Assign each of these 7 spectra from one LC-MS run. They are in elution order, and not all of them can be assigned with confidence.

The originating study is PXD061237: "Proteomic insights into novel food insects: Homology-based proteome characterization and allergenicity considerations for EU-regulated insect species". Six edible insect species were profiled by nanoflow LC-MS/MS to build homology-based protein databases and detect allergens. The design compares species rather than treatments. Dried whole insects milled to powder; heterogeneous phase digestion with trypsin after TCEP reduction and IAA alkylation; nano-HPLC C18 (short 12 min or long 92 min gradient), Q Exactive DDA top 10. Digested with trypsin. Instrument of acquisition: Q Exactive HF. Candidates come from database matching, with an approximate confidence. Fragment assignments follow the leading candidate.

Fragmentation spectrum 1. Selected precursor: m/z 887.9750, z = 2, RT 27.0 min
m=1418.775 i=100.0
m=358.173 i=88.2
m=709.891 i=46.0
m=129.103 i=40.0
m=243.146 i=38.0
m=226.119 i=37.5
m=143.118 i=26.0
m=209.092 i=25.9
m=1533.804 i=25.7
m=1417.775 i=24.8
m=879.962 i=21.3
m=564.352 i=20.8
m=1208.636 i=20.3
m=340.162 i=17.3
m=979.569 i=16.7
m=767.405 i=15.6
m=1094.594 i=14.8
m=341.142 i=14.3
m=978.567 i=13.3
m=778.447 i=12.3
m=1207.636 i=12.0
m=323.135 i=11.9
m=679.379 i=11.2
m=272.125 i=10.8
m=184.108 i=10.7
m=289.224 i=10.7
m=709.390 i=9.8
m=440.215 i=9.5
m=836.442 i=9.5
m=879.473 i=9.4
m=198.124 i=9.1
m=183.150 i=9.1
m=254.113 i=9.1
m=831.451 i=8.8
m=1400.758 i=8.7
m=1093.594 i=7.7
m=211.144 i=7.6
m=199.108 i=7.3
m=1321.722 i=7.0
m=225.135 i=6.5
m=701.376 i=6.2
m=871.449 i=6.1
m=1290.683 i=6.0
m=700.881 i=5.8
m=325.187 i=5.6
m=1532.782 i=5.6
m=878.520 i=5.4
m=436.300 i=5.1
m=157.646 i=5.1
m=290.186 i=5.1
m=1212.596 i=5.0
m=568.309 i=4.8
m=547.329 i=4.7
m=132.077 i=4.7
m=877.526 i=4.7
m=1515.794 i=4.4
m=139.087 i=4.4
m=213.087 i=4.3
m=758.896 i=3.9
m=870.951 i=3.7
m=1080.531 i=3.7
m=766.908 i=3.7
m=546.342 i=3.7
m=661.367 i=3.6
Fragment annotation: y2 = 289.224, y4 = 564.352, y5 = 679.379, y6 = 778.447, y7 = 877.526, y8 = 978.567, y9 = 1093.594, y10 = 1207.636, y12 = 1417.775, y12^2+ = 709.390, y13^2+ = 766.908, b2 = 243.146, b3 = 358.173, b5 = 568.309, y1-H2O = 129.103, y4-H2O = 546.342, y4-NH3 = 547.329, y5-H2O = 661.367, y12-NH3 = 1400.758, y12-NH3^2+ = 700.881, b2-H2O = 225.135, b2-NH3 = 226.119, b3-H2O = 340.162, internal PL-CO = 183.150, internal PL = 211.144, internal DP = 213.087, internal FK(+14.02) = 290.186, internal PLN = 325.187, internal DPLN = 440.215
Interpretation: NKDPLNDTVVDQFK(+14.02)K (85%); alternatively NKDPLNDTVVDQFKK(+14.02) (5%)
These differ only in where the modification sits.

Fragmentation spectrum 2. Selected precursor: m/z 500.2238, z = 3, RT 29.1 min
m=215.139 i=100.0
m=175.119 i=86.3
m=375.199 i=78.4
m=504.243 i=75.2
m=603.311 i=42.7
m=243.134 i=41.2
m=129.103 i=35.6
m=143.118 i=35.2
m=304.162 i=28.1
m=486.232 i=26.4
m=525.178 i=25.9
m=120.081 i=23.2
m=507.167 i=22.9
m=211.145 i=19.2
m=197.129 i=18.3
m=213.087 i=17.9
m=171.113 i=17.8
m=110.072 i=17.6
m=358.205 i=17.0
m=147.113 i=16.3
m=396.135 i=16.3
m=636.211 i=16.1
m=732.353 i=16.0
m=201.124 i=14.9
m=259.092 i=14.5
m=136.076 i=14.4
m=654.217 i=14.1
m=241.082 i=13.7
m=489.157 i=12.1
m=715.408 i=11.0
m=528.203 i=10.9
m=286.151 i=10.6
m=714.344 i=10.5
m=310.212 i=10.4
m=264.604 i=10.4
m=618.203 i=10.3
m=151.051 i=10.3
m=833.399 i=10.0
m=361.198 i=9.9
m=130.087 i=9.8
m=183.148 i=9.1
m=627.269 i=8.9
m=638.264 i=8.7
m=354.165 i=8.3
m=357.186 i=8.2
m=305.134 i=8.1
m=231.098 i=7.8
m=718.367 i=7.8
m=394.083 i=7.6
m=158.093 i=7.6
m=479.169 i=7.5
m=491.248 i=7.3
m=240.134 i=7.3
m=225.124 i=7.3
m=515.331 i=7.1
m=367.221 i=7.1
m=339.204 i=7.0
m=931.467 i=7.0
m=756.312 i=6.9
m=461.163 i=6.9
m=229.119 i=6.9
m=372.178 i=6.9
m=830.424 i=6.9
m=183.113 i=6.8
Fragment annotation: y1 = 175.119, y2 = 304.162, y3 = 375.199, y4 = 528.203, y4^2+ = 264.604, y5 = 627.269, y6 = 756.312, b2 = 243.134, b3 = 372.178, y1-NH3 = 158.093, y2-H2O = 286.151, y3-H2O = 357.186, y5-H2O^2+ = 305.134, b2-H2O = 225.124, b3-H2O = 354.165, a2 = 215.139
Interpretation: IEELEEEVEAER, carrying an aluminium ion in place of three protons (+23.958 Da) at an undetermined site (90%)

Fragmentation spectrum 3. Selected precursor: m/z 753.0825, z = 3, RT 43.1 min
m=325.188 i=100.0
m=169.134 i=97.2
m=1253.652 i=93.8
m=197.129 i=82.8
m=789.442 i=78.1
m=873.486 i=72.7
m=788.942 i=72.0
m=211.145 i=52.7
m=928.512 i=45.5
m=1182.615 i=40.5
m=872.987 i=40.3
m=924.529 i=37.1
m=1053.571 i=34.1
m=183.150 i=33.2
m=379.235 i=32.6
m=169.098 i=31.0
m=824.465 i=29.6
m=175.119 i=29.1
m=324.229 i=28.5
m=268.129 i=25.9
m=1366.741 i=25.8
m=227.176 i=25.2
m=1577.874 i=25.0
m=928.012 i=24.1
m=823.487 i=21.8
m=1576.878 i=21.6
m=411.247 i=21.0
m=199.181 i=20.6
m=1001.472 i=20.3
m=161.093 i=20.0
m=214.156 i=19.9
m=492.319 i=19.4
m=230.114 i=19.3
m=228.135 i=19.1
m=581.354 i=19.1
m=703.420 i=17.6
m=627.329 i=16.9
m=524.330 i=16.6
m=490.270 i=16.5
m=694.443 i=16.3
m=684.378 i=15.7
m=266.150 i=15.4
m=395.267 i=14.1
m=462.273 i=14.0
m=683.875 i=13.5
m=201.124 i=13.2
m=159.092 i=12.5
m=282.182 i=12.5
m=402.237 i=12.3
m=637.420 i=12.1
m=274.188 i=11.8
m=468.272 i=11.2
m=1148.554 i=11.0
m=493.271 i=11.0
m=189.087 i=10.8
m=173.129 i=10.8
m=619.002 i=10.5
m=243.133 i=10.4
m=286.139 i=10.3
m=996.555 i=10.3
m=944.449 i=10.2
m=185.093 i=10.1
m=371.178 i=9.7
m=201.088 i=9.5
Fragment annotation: y1 = 175.119, y2 = 274.188, y3 = 468.272, y4 = 581.354, y5 = 694.443, y6 = 823.487, y7 = 924.529, y8 = 1053.571, y9 = 1182.615, y10 = 1253.652, y10^2+ = 627.329, y11 = 1366.741, y11^2+ = 683.875, y13 = 1576.878, y13^2+ = 788.942, y14^2+ = 824.465, y15^2+ = 872.987, b2 = 189.087, b3 = 286.139, y16-H2O^2+ = 928.012, y16-NH3^2+ = 928.512, b3-H2O = 268.129, b9-H2O = 873.486, a2 = 161.093, internal PA = 169.098, internal PV-CO = 169.134, internal PL-CO = 183.150, internal SP = 185.093, internal PV = 197.129, internal LI-CO = 199.181, internal AE = 201.088, internal PL = 211.145, internal LI = 227.176, internal VQ = 228.135, internal EI = 243.133, internal PAP = 266.150, internal APL = 282.182, internal PLI = 324.229, internal PVQ = 325.188, internal PAPL = 379.235, internal APLI = 395.267, internal PAPLI = 492.319, y11^2+ isotope = 684.378, y13^2+ isotope = 789.442, y13 isotope = 1577.874
Interpretation: TSPVQPAPLIAEETEIIH(+57.02)VR (55%); alternatively TSPVQPAPLIAEETE(+57.02)IIHVR (20%)
These differ only in where the modification sits.

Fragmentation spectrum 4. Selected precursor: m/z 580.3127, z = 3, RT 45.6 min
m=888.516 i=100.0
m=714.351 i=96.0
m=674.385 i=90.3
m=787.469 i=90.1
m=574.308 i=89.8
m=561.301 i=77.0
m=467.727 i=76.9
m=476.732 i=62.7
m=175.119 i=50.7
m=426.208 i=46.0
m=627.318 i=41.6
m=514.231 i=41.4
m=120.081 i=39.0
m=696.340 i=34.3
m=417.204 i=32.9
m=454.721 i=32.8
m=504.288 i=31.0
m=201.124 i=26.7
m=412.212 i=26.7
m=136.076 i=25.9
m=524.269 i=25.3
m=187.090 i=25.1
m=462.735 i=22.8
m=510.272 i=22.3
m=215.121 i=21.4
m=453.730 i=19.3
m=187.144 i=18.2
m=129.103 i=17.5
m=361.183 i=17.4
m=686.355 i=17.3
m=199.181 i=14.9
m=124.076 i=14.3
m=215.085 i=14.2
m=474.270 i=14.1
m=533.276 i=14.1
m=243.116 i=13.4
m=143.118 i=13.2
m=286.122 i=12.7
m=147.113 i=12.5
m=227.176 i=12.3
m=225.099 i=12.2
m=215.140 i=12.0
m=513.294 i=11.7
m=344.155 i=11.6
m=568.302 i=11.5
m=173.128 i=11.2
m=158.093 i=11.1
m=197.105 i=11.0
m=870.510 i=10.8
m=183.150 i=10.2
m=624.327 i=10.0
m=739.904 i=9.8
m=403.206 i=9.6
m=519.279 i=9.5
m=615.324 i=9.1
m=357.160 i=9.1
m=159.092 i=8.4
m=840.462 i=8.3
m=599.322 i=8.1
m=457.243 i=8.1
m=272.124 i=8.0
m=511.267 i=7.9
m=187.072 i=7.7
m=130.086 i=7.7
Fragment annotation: y1 = 175.119, y3 = 361.183, y4 = 474.270, y5 = 561.301, y6 = 674.385, y7 = 787.469, y8 = 888.516, y9^2+ = 513.294, y14^2+ = 739.904, b4 = 403.206, b5 = 514.231, b6 = 627.318, b7 = 714.351, b8^2+ = 426.208, b9^2+ = 476.732, b10^2+ = 533.276, y1-NH3 = 158.093, y3-NH3 = 344.155, y4-NH3 = 457.243, y8-H2O = 870.510, y9-H2O^2+ = 504.288, b2-H2O = 243.116, b7-H2O = 696.340, b8-H2O^2+ = 417.204, b9-H2O^2+ = 467.727, b10-H2O^2+ = 524.269, b12-H2O^2+ = 624.327, a6 = 599.322, a7 = 686.355, parent-H2O^3+ = 574.308, internal LS-CO = 173.128, internal GE = 187.072, internal TL-CO = 187.144, internal SH-CO = 197.105, internal LL-CO = 199.181, internal LS = 201.124, internal TL = 215.140, internal SH = 225.099, internal LL = 227.176
Interpretation: M(+15.99)LAAE(-18.01)LSHTLLSLGER (65%); alternatively M(+15.99)LAAELS(-18.01)HTLLSLGER (20%)
These differ only in where the modification sits.

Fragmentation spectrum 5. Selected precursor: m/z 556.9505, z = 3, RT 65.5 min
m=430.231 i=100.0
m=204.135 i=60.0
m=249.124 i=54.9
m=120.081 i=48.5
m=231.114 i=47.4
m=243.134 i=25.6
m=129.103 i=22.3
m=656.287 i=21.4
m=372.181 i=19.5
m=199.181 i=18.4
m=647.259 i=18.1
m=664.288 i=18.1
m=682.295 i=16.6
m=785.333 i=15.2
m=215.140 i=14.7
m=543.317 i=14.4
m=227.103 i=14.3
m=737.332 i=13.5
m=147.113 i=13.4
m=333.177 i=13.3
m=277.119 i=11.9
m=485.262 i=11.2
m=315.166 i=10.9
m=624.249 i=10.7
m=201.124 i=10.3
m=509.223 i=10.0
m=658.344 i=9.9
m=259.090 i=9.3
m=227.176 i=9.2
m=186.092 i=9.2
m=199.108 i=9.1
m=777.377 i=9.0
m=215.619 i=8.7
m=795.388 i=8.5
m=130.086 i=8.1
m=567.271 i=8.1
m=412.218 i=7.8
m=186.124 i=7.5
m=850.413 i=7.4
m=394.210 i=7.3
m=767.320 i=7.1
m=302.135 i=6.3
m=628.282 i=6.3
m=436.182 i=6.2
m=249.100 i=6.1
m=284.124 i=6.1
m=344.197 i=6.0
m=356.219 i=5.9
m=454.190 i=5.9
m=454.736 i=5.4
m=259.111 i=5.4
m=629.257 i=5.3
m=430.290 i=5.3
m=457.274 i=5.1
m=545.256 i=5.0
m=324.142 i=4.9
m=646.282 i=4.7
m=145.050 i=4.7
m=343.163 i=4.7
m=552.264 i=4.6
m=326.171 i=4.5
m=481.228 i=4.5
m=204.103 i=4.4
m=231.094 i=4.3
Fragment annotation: y1 = 147.113, y2 = 204.135, y3 = 333.177, y4 = 430.231, y4^2+ = 215.619, y5 = 543.317, y6 = 682.295, y7 = 795.388, y8^2+ = 454.736, b2 = 277.119, y1-H2O = 129.103, y1-NH3 = 130.086, y2-H2O = 186.124, y3-H2O = 315.166, y4-H2O = 412.218, y6-H2O = 664.288, y7-H2O = 777.377, b2-H2O = 259.111, a2 = 249.124, internal PE-CO = 199.108, internal LL-CO = 199.181, internal LE-CO = 215.140, internal PE = 227.103, internal LL = 227.176, internal LE = 243.134, internal PEG = 284.124, internal LLE = 356.219, internal LLEE = 485.262, immonium F = 120.081
Interpretation: EFLLEELLDLPEGK with an aluminium ion in place of three protons (+23.958 Da); the site is not settled (90%)

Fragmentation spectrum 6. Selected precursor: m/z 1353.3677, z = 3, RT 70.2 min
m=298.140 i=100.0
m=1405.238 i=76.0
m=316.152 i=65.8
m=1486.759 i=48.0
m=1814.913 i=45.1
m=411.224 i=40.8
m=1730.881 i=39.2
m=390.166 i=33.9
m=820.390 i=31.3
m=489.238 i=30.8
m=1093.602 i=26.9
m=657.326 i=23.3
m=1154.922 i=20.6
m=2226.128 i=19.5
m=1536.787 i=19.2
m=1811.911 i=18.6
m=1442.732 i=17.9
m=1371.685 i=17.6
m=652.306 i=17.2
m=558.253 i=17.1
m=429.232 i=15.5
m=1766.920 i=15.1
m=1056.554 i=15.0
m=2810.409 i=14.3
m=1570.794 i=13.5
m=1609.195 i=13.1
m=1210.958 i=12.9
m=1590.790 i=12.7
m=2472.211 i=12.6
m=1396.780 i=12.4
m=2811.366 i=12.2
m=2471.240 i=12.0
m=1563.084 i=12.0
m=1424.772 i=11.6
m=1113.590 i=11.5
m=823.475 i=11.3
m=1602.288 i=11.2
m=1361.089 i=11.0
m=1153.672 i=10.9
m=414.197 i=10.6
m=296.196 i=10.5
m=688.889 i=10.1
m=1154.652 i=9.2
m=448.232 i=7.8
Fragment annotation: y10 = 1093.602, y12 = 1371.685, y13 = 1442.732, y14 = 1570.794, y16 = 1811.911, y22 = 2471.240, y25^2+ = 1405.238, y26^2+ = 1486.759, y30^2+ = 1730.881, y32^2+ = 1814.913, b3 = 316.152, b4 = 429.232, b3-H2O = 298.140, b4-H2O = 411.224, internal PYE = 390.166, internal VNAE = 414.197, internal PYEV = 489.238, internal PAPYE = 558.253, internal PAPYEV = 657.326
Interpretation: DVTLPAPYEVYPQLFVNAEVIQQAYDAYLRGEVGTK with an M+1 precursor (90%)

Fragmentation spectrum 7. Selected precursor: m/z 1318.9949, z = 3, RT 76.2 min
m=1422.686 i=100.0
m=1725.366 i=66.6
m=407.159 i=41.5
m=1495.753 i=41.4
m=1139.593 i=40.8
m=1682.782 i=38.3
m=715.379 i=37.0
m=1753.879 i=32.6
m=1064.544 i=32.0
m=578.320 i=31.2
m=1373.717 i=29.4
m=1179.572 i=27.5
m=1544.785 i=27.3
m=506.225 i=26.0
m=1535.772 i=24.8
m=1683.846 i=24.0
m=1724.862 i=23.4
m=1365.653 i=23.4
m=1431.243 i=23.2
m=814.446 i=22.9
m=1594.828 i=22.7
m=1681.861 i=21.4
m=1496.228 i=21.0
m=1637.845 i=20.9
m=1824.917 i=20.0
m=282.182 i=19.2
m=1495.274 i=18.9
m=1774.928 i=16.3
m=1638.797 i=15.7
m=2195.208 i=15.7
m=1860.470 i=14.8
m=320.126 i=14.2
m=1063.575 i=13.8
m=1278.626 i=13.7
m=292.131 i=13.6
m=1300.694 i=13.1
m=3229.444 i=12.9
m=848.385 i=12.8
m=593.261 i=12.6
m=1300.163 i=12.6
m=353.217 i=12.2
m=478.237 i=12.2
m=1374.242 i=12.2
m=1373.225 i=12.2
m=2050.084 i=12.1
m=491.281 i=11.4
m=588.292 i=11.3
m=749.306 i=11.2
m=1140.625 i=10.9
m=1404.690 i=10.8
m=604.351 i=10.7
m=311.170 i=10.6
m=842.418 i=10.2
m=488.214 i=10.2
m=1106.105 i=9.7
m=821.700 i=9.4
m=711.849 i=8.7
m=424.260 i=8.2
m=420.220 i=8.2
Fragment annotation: y5 = 491.281, y6 = 578.320, y7 = 715.379, y8 = 814.446, y10 = 1064.544, y11 = 1179.572, y12 = 1278.626, y13 = 1365.653, y14 = 1422.686, y14^2+ = 711.849, y15 = 1535.772, y17 = 1753.879, y18 = 1824.917, y25^2+ = 1300.163, y26^2+ = 1373.717, y27^2+ = 1431.243, y28^2+ = 1495.753, y30^2+ = 1594.828, y32^2+ = 1681.861, y33^2+ = 1725.366, y34^2+ = 1774.928, b3 = 292.131, b4 = 407.159, b5 = 506.225, b6 = 593.261, y14-H2O = 1404.690, b5-H2O = 488.214, b8-H2O = 749.306, b9-H2O = 848.385, internal FGD = 320.126
Interpretation: SFGDVSSSVVEDFGLAYKQ(+0.98)LAAFIGSVDSYVHSSASVK (65%); alternatively SFGDVSSSVVEDFGLAYKQLAAFIGSVDSYVHSSASVK with an M+1 precursor (15%)
Either deamidation, or the instrument picked a heavier isotope.